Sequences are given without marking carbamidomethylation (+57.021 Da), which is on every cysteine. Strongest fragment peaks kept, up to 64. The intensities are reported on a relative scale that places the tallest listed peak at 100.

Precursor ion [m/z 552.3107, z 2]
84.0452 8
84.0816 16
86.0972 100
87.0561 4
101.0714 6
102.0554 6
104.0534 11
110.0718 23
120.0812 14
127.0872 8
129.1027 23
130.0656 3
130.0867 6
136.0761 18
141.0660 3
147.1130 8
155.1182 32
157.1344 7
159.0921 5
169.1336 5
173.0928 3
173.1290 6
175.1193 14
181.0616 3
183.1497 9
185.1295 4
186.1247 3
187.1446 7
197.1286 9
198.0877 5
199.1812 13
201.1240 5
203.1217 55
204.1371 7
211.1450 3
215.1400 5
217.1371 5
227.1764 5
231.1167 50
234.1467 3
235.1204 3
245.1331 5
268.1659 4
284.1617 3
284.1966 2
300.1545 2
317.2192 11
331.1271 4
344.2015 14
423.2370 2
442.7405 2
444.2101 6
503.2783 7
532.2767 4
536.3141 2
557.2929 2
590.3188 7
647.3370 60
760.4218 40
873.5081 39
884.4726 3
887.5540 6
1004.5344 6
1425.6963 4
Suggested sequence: VMLLGSGELGK, confident
PTMs: none
Theoretical neutral mass: 1102.6056 Da
Cleavages seen: 8 of 10
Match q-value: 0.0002
Taxon: Enterobacter cloacae
Annotated peaks: imm. L/I (86.0972); y7+ (647.3370); a2+ (203.1217); b2+ (231.1167); y8+ (760.4218); y9+ (873.5081); y1-H2O+ (129.1027); imm. K-NH3 (84.0816); b3+ (344.2015); LL-CO internal (199.1812); y3+ (317.2192); imm. M (104.0534); imm. E-H2O (84.0452); y1+ (147.1130); y2+ (204.1371); y6+ (590.3188); y5+ (503.2783); imm. E (102.0554); y1-NH3+ (130.0867); ML internal (245.1331); ML-CO internal (217.1371); LL internal (227.1764); GSGE internal (331.1271); y2-H2O+ (186.1247); GEL internal (300.1545); LLG internal (284.1966)

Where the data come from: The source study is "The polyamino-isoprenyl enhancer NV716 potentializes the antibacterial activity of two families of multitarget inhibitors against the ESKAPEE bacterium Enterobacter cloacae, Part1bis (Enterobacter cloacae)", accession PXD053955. The specimen is from Enterobacter cloacae. Proteins were proteolysed with trypsin. Spectrometer: Q Exactive Plus. These are deconvoluted peaks, so an ion of higher charge, the precursor included, can appear at its 1+ m/z.